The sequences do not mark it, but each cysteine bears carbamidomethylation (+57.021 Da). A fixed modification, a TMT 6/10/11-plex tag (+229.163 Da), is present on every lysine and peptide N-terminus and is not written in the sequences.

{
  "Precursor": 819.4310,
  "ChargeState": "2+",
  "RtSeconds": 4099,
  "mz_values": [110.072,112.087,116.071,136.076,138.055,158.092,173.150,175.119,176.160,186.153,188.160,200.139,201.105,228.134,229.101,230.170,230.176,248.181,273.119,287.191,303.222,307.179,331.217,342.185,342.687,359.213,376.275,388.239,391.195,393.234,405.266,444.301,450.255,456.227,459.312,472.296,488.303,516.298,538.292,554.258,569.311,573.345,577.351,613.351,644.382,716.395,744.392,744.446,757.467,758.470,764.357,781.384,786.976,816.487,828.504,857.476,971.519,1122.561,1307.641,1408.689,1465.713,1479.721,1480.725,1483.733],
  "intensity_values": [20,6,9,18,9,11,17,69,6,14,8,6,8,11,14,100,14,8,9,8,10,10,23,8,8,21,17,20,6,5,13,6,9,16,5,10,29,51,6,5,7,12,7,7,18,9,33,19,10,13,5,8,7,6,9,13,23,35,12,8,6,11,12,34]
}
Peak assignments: 230.170 intact tag, 175.119 y1, 516.298 b3, 1122.561 y9, 744.392 b5, 488.303 a3, 331.217 b1, 971.519 b7, 388.239 b2, 136.076 immonium Y, 456.227 int. PMIN, 229.101 int. PM, 857.476 b6, 1307.641 y11, 158.092 y1-NH3, 228.134 int. IN, 303.222 a1, 716.395 a5, 273.119 y2-NH3, 781.384 y6, 201.105 int. PM-CO, 342.185 int. PMI, 569.311 int. PMINL, 613.351 b4, 200.139 int. IN-CO, 112.087 immonium R-NH3, 391.195 y3, 764.357 y6-NH3, 554.258 y4
Proposed sequence: TGQPMINLYTDR
Estimated probability: 0.99
Molecular formula: C68[13C]4H117N18[15N]O22S | Error: +1.7 ppm | Share of listed intensity explained: 59% | Bonds covered: 10 of 11 | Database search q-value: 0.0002 | Protein: RNA-binding protein FUS (FUS, P35637) | Protein positions: 317-328 | Organism: Homo sapiens | Order taken from the database: T10-D11

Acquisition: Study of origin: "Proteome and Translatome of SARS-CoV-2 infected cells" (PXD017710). The sample was taken from Homo sapiens. Experimental condition: run type: fraction series; material: cells; fraction: 5. Enzyme used for proteolysis: trypsin. Fragmentation by HCD; spectra measured on Q Exactive HF.